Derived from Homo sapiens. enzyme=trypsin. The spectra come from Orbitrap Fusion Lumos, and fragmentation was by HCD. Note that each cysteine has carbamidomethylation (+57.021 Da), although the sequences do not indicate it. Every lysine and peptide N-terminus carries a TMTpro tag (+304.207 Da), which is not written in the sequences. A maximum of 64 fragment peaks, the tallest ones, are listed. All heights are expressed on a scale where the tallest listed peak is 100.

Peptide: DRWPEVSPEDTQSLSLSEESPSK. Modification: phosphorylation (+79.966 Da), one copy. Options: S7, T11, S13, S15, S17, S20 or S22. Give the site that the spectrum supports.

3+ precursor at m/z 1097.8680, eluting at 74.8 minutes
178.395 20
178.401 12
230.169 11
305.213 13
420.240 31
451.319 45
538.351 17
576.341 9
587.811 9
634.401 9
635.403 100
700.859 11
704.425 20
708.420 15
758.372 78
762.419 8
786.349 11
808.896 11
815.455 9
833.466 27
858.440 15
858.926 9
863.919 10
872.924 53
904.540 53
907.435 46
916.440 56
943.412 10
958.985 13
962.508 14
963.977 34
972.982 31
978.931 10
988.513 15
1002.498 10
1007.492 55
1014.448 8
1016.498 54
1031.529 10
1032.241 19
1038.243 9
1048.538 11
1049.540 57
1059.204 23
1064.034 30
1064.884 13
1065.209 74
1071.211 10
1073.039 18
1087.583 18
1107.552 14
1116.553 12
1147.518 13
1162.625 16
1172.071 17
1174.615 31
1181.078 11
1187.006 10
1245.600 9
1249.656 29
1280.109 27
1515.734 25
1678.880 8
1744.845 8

DRWPEVSPEDTQSLSLSEES[Phospho]PSK, modified at S20. y2 at 538.351 and y3 at 635.403: consistent with S20, not with S22. With the modification on S20 there is a fit to b17^2 at 1116.553, b18^2 at 1181.078 and b19^2 at 1245.600; with it on S17 there is not. The ions b15^2 at 1016.498, b16^2 at 1073.039 and b17^2 at 1116.553 fit S20 and not S15.

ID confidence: confident
Identified fragments: whole tag = 305.213, b1 = 420.240, y1 = 451.319, y2 = 538.351, b2 = 576.341, b7^2 = 587.811, y3 = 635.403, b9^2 = 700.859, y4-H3PO4 = 704.425, b10^2 = 758.372, b3 = 762.419, b11^2 = 808.896, y5-H3PO4 = 833.466, b12-H2O^2 = 863.919, b12^2 = 872.924, b13-H2O^2 = 907.435, b13^2 = 916.440, y6-H3PO4 = 962.508, b14-H2O^2 = 963.977, b14^2 = 972.982, b5 = 988.513, b15-H2O^2 = 1007.492, b15^2 = 1016.498, y7-H3PO4 = 1049.540, b16-H2O^2 = 1064.034, p-H3PO4^3 = 1065.209, b16^2 = 1073.039, b6 = 1087.583, b17-H2O^2 = 1107.552, b17^2 = 1116.553, y7 = 1147.518, y8-H3PO4 = 1162.625, b18-H2O^2 = 1172.071, b7 = 1174.615, b18^2 = 1181.078, b19^2 = 1245.600, y9-H3PO4 = 1249.656, b20-H3PO4^2 = 1280.109, b10 = 1515.734, y13-H3PO4 = 1678.880, b12 = 1744.845